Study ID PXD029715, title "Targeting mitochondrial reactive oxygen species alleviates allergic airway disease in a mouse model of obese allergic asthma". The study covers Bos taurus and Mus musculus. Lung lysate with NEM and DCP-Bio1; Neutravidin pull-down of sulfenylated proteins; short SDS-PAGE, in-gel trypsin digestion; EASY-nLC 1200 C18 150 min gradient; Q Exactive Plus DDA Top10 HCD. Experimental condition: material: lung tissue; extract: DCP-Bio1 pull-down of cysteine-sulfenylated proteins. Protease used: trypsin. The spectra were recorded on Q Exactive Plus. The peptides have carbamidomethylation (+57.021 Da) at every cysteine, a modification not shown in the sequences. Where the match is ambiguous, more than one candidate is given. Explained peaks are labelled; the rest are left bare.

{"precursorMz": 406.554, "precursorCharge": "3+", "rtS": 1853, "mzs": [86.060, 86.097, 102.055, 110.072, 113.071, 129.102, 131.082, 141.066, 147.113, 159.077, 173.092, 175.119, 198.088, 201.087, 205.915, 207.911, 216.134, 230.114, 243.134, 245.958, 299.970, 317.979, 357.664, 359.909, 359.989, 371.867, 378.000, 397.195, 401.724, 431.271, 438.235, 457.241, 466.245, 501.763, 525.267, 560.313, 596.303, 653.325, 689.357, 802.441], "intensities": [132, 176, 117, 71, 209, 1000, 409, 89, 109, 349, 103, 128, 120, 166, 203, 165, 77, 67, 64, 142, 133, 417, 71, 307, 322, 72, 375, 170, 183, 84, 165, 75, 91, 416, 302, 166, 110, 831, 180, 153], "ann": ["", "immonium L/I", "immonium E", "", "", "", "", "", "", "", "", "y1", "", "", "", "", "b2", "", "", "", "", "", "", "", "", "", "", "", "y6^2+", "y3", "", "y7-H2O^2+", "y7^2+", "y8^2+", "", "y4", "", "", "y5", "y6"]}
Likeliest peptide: SKAELEEQKR (confident, 99%)
Modified residues: none
Intensity explained: 22%
Cleavages seen: 7 of 9
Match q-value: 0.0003
Observed mass: 1216.640 Da